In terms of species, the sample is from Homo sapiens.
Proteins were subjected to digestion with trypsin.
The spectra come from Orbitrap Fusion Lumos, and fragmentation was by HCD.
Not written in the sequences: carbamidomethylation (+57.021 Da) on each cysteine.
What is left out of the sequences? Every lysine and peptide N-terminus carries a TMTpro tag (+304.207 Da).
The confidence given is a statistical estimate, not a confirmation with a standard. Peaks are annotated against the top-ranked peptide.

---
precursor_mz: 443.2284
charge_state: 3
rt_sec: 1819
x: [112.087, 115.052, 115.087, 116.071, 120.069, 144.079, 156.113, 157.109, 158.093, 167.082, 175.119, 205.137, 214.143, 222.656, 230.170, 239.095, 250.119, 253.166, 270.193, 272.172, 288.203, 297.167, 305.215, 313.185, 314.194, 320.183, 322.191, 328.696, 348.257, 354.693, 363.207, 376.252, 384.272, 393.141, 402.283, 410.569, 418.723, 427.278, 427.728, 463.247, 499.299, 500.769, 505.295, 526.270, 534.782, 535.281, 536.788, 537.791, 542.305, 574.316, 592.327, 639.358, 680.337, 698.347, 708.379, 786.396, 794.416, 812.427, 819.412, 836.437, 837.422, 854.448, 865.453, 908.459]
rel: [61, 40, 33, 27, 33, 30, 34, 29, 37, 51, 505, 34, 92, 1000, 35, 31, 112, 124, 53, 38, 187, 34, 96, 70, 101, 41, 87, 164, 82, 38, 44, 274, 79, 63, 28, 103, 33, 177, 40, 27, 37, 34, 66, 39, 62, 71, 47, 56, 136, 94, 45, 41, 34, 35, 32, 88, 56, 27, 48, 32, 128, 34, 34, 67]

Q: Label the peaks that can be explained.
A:
112.087 → Imm-R-NH3
157.109 → y1-H2O
158.093 → y1-NH3
175.119 → y1
214.143 → y3-NH3++
222.656 → y3++
270.193 → int. LR
305.215 → tag ion
314.194 → y2-NH3
320.183 → y5-NH3++
328.696 → y5++
348.257 → a1
363.207 → y6-H3PO4++
376.252 → b1
410.569 → prec-H3PO4+++
427.278 → y3-NH3
427.728 → y7-H3PO4++
505.295 → b2
542.305 → y4-NH3
574.316 → b3-H3PO4
639.358 → y5-NH3
786.396 → b5-H3PO4
854.448 → y7-H3PO4

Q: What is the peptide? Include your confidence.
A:
1. AES[+79.9663]PDLRR	0.99

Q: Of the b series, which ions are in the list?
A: b1 and b2.

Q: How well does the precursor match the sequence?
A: Error in ppm: +1.2 (calculated m/z 443.2279).

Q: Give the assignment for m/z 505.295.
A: mz=505.295; ion=b2; description=the first 2 residues (AE), charge 1+